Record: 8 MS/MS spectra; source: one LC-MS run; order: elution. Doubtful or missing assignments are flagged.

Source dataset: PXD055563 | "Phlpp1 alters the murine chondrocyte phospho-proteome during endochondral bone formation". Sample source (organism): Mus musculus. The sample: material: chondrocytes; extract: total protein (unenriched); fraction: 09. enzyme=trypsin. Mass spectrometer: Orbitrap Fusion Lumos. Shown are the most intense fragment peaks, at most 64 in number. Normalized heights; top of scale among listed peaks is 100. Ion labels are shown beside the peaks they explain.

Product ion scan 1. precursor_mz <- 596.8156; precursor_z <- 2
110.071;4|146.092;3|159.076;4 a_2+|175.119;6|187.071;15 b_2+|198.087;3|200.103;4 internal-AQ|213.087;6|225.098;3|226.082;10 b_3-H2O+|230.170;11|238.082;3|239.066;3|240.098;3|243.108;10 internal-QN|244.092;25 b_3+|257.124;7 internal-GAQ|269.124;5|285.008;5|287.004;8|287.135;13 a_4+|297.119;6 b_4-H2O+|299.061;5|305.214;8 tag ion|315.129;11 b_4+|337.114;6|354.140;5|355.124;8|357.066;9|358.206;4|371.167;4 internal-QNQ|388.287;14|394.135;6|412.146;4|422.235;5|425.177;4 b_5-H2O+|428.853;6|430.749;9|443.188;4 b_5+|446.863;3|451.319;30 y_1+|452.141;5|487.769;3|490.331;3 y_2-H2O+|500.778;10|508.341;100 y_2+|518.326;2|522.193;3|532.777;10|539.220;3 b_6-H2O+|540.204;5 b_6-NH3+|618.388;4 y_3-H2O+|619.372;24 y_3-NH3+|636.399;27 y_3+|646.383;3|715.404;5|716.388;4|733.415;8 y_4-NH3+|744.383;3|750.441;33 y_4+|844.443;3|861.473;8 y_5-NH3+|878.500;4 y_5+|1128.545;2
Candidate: GEGAQNQGK[TMTpro], probability 99%
Modified residues: a TMTpro tag on K9
Intensity explained: 65%
Cleavages seen: 7 of 8
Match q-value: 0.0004
Taxon: Mus musculus

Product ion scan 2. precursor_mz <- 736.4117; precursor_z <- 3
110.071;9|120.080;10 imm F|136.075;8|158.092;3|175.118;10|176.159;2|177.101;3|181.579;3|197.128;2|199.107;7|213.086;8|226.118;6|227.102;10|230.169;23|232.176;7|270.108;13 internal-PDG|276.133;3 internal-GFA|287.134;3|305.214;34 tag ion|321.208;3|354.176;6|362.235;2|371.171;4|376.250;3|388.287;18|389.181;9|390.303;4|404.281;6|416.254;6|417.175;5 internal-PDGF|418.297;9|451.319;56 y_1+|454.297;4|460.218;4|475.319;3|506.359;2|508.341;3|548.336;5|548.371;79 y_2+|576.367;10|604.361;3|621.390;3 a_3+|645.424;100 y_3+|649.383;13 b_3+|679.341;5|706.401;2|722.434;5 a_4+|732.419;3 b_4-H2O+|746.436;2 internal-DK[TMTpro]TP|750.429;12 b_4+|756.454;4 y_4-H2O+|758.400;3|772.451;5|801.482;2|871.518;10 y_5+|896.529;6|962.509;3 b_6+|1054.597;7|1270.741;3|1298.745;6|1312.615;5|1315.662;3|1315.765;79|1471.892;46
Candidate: TDK[TMTpro]TPDGFAVPEPPK[TMTpro], probability 99%
Modified residues: a TMTpro tag on K3 and a TMTpro tag on K15
Intensity explained: 48%
Cleavages seen: 7 of 14
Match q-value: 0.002
Taxon: Mus musculus

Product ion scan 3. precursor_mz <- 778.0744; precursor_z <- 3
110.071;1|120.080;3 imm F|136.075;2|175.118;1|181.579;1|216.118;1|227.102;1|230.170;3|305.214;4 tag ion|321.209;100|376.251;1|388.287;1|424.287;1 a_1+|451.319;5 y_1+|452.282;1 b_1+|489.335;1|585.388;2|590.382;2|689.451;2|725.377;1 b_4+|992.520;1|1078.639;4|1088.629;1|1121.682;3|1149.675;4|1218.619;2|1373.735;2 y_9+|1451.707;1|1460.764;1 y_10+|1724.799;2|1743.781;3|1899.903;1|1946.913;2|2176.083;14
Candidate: [TMTpro]-FGSEFSPELQASFQK[TMTpro] with a sodium ion in place of a proton (+21.982 Da) (unlocalised), probability 40%

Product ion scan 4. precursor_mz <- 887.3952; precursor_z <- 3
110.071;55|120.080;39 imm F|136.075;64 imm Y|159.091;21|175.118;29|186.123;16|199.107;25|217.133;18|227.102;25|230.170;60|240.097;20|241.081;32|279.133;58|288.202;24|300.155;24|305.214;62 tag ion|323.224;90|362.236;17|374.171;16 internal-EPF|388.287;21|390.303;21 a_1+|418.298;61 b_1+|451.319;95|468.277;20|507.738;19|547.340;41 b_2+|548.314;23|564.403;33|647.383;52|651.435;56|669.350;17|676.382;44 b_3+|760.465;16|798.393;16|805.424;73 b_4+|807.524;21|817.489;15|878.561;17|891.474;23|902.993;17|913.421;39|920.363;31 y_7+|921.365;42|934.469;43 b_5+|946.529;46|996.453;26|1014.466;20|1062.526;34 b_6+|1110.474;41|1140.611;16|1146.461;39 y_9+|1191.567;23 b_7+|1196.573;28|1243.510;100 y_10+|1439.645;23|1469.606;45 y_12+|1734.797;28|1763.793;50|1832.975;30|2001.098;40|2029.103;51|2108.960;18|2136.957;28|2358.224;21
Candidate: [TMTpro]-IEEEEQEPEPPEPFEYIDD and a sodium ion in place of a proton (+21.982 Da), position not fixed by the fragments, probability 90%

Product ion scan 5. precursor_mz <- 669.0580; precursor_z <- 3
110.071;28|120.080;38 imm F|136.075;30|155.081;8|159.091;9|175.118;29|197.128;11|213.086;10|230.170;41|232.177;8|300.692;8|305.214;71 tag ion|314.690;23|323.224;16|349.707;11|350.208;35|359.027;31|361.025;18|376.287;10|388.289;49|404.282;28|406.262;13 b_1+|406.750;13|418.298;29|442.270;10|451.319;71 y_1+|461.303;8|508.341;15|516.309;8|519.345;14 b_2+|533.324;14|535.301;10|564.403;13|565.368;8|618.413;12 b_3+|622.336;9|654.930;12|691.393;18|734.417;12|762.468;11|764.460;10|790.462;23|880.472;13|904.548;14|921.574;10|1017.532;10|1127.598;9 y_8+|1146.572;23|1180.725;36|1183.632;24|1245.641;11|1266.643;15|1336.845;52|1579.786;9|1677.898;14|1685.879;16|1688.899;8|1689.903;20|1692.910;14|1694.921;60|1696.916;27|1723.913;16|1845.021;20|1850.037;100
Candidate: [TMTpro]-TLVLFPNIDAGSK[TMTpro] with a sodium ion in place of a proton (+21.982 Da); the site is not settled, probability 35%

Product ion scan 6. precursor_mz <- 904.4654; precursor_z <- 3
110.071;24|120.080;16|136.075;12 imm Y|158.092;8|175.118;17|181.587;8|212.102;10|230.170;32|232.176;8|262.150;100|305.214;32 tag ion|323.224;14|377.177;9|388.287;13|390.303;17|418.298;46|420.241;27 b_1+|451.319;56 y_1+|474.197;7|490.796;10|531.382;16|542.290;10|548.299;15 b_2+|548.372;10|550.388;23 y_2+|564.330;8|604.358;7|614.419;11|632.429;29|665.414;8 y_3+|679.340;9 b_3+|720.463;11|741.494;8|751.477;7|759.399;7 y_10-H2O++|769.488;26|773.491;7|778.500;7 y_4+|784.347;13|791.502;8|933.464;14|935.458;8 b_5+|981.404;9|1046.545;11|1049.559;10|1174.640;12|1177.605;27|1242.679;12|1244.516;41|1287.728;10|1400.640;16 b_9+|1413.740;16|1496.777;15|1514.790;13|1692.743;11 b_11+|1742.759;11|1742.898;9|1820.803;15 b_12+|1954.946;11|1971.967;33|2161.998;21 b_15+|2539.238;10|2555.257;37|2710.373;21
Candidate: [TMTpro]-DQMQQQLSDYEQLLDVK[TMTpro] and a sodium ion in place of a proton (+21.982 Da), position not fixed by the fragments, probability 90%
Taxon: Mus musculus

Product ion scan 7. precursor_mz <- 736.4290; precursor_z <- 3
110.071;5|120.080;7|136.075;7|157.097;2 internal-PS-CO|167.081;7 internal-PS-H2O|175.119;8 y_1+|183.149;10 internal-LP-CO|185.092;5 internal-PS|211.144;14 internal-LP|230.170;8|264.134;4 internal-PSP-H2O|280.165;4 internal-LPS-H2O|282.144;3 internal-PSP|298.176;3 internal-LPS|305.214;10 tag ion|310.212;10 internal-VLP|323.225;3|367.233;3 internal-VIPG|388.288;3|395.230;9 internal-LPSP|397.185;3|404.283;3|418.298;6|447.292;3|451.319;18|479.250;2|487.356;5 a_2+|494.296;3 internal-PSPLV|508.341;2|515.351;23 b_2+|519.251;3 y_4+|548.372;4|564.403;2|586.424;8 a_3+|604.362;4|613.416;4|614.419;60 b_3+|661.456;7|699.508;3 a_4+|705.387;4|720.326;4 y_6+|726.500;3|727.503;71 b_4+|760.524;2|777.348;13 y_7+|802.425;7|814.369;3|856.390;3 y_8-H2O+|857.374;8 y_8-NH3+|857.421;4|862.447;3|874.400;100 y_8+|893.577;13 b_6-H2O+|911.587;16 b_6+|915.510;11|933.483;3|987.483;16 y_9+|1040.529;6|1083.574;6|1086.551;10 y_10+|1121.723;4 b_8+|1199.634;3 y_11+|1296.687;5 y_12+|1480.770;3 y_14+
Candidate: [TMTpro]-PLVLPSPLVIPGSNSQER, probability 99%
Modified residues: a TMTpro tag on the N-terminus
Intensity explained: 76%
Cleavages seen: 12 of 17
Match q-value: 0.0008
Taxon: Mus musculus

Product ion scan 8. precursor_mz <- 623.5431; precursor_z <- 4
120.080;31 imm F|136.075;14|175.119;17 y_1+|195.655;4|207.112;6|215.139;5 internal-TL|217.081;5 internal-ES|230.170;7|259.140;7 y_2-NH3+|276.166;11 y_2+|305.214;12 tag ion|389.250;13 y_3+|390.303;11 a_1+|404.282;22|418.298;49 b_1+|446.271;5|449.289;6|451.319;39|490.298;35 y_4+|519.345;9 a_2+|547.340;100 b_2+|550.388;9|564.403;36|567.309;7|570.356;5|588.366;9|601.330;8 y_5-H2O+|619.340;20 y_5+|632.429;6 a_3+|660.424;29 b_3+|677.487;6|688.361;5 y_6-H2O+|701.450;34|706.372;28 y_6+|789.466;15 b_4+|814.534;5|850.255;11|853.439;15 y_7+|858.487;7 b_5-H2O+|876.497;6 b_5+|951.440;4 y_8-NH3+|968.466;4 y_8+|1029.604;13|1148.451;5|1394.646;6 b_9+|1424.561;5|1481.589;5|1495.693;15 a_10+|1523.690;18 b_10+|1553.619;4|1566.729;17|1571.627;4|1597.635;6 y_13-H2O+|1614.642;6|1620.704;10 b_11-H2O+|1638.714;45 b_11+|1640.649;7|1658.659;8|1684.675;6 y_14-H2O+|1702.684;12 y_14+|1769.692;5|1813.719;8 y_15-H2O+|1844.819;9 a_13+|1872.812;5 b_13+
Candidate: [TMTpro]-IEIESFFEGEDFSETLTR and a calcium ion in place of two protons (+37.947 Da), position not fixed by the fragments, probability 90%
Taxon: Mus musculus